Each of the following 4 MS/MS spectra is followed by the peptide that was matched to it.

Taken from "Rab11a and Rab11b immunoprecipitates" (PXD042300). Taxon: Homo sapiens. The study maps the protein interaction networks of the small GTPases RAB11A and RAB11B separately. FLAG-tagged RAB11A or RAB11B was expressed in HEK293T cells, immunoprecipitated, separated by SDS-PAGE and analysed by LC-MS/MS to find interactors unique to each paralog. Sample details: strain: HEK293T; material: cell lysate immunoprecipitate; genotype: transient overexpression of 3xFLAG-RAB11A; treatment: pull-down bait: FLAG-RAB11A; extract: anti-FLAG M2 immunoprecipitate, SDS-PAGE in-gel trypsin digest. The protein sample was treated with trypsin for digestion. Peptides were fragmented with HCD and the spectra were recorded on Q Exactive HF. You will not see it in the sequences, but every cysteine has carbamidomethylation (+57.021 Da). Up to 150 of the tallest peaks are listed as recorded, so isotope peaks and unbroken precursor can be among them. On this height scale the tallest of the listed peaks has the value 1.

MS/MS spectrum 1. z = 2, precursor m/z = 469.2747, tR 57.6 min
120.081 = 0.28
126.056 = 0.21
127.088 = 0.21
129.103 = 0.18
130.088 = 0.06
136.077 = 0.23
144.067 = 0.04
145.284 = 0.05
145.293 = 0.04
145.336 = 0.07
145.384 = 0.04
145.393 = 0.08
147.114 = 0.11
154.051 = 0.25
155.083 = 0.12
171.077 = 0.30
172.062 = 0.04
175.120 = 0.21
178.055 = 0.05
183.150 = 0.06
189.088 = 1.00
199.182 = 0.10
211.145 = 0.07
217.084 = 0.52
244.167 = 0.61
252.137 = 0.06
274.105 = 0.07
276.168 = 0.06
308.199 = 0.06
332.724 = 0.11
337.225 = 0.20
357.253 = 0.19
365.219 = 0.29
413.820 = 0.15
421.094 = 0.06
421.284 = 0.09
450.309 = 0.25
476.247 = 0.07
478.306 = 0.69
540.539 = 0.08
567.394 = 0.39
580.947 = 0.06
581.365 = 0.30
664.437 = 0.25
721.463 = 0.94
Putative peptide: SEGPPLLPK (confidence 0.99)
Assigned peaks: y1 = 147.114 | y2 = 244.167 | y3 = 357.253 | y5 = 567.394 | y6 = 664.437 | y6²⁺ = 332.724 | y7 = 721.463 | b2 = 217.084 | b3 = 274.105 | y1-H2O = 129.103 | y1-NH3 = 130.088 | a2 = 189.088 | int GP-CO = 127.088 | int GP = 155.083 | int PL-CO = 183.150 | int PL = 211.145 | int GPP = 252.137 | int PPL = 308.199 | int GPPL = 365.219 | int PPLL = 421.284

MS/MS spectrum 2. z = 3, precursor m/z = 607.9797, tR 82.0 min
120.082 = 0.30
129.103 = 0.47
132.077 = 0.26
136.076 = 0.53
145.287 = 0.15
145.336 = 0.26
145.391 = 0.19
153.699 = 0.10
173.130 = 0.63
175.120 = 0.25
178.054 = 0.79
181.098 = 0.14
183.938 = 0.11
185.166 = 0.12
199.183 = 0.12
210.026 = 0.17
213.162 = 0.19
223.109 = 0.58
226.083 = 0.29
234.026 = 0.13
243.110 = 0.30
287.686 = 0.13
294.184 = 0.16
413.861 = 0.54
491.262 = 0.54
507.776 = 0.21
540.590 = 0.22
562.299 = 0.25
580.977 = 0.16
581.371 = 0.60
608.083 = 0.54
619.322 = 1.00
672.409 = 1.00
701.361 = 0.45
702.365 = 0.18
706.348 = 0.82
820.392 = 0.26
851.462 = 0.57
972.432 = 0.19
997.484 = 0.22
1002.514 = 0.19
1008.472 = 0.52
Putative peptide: NQPTLFISTNSGASAASR (confidence 0.99)
Assigned peaks: y1 = 175.120 | y5 = 491.262 | y6 = 562.299 | y7 = 619.322 | y8 = 706.348 | y9 = 820.392 | y11 = 1008.472 | b2 = 243.110 | b6 = 701.361 | b9 = 1002.514 | b2-NH3 = 226.083 | immonium F = 120.082 | b6 M+1 = 702.365

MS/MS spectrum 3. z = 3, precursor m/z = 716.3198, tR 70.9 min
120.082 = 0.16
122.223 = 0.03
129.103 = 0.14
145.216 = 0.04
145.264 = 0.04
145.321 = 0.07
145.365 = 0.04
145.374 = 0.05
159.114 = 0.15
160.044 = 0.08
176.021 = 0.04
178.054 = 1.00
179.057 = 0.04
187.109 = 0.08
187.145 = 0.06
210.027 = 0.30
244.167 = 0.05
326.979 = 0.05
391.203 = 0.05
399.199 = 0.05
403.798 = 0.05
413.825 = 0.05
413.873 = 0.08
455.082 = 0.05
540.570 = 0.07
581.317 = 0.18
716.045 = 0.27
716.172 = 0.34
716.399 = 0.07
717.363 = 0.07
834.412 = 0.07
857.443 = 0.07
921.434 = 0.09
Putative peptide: SVASNQSEM(+15.99)EFSSLQDM(+15.99)PK (confidence 0.90)
Assigned peaks: y2 = 244.167 | y3 = 391.203 | y7 = 834.412 | y8 = 921.434 | b2 = 187.109 | y1-H2O = 129.103 | y8-CH4SO = 857.443 | a2 = 159.114 | immonium F = 120.082

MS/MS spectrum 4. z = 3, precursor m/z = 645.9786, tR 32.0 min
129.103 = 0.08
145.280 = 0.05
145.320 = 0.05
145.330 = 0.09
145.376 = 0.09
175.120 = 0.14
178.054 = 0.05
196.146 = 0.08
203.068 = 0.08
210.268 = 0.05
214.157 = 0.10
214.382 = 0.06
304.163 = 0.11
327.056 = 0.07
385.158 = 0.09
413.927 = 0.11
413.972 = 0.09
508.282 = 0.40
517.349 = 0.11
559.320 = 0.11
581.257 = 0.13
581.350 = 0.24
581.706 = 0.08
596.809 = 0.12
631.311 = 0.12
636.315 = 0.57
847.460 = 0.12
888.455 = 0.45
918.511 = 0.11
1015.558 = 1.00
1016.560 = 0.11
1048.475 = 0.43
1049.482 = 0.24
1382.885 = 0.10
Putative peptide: SDTNM(+15.99)EQVPATNDTIKR (confidence 0.90)
Assigned peaks: y1 = 175.120 | y4 = 517.349 | y7 = 847.460 | y8 = 918.511 | y9 = 1015.558 | y9²⁺ = 508.282 | b2 = 203.068 | y9 M+1 = 1016.560